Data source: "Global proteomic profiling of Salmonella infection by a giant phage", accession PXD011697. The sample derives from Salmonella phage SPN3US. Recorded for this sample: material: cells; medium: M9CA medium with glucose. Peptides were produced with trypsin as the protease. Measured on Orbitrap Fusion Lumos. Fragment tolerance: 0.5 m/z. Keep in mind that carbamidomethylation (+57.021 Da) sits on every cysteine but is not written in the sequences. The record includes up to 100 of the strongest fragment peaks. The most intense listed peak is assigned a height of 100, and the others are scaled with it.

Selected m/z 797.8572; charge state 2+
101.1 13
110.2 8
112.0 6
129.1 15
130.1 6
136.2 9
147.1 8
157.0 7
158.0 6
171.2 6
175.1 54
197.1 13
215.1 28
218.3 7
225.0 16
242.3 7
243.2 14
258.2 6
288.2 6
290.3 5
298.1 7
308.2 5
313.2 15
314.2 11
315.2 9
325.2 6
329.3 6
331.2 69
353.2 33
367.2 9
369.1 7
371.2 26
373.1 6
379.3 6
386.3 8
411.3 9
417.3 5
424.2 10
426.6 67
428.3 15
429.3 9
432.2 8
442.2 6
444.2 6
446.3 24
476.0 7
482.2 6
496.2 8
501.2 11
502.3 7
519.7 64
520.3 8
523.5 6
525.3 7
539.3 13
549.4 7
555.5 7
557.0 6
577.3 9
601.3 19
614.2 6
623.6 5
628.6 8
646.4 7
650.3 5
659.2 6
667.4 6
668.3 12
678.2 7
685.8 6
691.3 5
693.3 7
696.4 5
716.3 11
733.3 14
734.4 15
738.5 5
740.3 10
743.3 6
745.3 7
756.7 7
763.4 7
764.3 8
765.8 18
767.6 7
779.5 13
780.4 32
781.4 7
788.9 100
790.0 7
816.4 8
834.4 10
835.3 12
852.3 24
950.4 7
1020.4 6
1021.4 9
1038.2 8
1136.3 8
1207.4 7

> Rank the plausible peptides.
* ELQADADAYGDDRR, confident, 99%

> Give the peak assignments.
136.2 -> Imm-Y, 175.1 -> y1, 215.1 -> a2, 225.0 -> b2-H2O, 243.2 -> b2, 313.2 -> y2-H2O, 331.2 -> y2, 353.2 -> b3-H2O, 371.2 -> b3, 424.2 -> b4-H2O, 426.6 -> y7²⁺, 442.2 -> b4, 446.3 -> y3, 519.7 -> y9²⁺, 539.3 -> b5-H2O, 577.3 -> y10²⁺, 601.3 -> y5-NH3, 733.3 -> y13²⁺, 743.3 -> b7, 763.4 -> y6-H2O, 764.3 -> y6-NH3, 781.4 -> y6, 788.9 -> precursor-H2O²⁺, 834.4 -> y7-H2O, 852.3 -> y7, 950.4 -> y8-NH3, 1020.4 -> y9-H2O, 1021.4 -> y9-NH3, 1207.4 -> y11-NH3

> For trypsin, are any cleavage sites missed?
The chain stayed uncut after R13, which makes 1.